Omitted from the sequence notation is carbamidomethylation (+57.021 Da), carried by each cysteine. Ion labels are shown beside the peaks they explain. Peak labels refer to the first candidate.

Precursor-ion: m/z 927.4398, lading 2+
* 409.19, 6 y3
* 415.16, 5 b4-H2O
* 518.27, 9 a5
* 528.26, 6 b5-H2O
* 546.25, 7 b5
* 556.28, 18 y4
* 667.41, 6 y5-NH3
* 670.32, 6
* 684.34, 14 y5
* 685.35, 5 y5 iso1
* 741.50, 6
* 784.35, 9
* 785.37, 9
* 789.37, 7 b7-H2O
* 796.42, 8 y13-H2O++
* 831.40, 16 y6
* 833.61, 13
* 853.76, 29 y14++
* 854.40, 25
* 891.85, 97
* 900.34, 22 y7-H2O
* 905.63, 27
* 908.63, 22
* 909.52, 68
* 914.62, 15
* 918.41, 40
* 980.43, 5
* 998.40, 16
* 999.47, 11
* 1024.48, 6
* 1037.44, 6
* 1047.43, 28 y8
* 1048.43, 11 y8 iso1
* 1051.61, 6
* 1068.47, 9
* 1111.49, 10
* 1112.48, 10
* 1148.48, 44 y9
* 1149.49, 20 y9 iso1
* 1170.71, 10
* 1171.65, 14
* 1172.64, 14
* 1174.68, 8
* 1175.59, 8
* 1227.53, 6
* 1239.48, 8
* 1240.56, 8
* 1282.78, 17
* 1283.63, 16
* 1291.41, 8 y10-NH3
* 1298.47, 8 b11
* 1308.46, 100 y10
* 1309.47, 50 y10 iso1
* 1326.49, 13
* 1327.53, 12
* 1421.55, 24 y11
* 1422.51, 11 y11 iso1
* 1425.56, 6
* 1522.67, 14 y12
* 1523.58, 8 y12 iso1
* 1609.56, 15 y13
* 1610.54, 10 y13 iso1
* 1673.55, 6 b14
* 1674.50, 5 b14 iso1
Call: FPSTICTESFQFLDR(+6), strong, 90%
Theoretical neutral mass: 1852.8761 Da | Error: -6.0 ppm | Bonds covered: 12 of 14 | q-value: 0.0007 | Source protein: General transcription factor 3C polypeptide 1 (GTF3C1, Q12789) | Protein's organism: Homo sapiens | Residues whose order the peaks leave open: E8-S9, L13-D14

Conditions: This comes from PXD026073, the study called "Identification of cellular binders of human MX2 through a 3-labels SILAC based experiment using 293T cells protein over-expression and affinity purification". The biological material was derived from Homo sapiens. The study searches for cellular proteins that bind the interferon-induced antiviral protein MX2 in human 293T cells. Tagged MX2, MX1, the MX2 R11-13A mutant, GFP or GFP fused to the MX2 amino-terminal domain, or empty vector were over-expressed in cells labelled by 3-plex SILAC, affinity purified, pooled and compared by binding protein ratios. Sample conditions: strain: 293T; material: cell lysate; extract: streptavidin affinity purification. Proteolytic enzyme: trypsin. Acquisition instrument: LTQ Orbitrap Velos. Low-resolution MS/MS; allow 0.5 m/z on fragment masses.